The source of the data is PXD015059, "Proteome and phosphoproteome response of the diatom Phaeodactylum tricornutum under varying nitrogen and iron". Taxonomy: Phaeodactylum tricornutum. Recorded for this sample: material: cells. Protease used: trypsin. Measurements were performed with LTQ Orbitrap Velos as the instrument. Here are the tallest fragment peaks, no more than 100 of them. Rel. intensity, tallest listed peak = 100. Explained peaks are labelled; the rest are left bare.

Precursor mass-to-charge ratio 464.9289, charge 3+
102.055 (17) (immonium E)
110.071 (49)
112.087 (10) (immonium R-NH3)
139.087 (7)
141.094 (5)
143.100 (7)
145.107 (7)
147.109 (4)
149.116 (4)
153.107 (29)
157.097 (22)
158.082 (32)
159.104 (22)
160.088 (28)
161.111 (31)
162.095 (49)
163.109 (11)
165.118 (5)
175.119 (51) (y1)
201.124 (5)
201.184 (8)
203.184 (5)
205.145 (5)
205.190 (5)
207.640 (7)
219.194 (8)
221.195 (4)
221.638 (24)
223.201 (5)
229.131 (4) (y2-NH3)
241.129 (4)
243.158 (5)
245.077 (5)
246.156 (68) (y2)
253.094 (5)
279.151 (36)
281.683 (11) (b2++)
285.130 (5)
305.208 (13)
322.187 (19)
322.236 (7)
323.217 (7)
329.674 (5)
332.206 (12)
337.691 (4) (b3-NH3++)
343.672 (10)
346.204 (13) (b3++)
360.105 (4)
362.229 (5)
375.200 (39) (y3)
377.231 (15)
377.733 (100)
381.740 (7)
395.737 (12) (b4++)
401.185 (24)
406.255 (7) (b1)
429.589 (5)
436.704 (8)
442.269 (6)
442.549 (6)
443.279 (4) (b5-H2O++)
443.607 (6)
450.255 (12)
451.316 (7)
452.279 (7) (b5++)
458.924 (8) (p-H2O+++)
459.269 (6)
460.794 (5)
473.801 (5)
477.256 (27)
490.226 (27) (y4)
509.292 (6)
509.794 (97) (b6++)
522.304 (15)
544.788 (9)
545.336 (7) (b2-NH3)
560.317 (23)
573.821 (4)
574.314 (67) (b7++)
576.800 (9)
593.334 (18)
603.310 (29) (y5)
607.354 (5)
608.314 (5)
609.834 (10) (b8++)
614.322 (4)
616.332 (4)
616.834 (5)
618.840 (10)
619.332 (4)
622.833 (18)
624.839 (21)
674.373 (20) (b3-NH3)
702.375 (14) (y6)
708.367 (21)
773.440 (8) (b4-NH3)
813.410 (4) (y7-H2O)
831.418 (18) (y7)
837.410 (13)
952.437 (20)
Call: [iTRAQ8plex]-TREVLDEAR
Probability: 0.99
Elemental formula: C51[13C]7H101N18[15N]O20
Calculated mass: 1391.7675 Da
Mass error: -1.9 ppm
Explained intensity: 36%
Cleavages seen: 8 of 8
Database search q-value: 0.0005